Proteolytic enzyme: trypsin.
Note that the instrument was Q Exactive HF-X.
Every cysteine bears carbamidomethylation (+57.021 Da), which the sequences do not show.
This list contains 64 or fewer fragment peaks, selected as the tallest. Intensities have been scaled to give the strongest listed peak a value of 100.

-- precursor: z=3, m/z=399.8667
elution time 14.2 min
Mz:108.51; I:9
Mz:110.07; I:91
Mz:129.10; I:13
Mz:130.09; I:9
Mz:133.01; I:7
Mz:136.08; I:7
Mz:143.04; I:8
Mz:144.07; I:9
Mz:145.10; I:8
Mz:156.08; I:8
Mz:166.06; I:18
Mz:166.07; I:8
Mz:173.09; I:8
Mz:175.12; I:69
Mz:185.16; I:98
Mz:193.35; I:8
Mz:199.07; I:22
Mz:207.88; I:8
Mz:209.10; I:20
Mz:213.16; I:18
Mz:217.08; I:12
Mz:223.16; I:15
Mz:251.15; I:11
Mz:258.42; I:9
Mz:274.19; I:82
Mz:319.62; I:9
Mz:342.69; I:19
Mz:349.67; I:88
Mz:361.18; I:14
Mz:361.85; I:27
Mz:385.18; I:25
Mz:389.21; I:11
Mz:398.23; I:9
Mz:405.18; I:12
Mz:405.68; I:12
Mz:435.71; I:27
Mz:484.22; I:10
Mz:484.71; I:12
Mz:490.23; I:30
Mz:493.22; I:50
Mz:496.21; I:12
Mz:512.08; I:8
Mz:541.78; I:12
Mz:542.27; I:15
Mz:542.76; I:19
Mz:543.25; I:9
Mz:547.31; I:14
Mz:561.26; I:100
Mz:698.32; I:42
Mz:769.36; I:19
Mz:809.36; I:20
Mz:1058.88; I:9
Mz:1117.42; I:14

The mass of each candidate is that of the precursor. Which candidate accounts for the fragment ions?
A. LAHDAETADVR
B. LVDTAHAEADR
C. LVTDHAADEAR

B: LVDTAHAEADR.

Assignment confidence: secure
Explained peaks:
561.26: y5
185.16: a2
110.07: Imm-H
349.67: y6^2
175.12: y1
493.22: y9^2
698.32: y6
490.23: y4
435.71: y8^2
385.18: y7^2
199.07: internal DT-H2O
209.10: internal AH
769.36: y7
542.76: y10^2
213.16: b2
361.18: y3
217.08: internal DT
484.71: y9-NH3^2
484.22: y9-H2O^2
543.25: y5-H2O
173.09: internal TA
145.10: internal TA-CO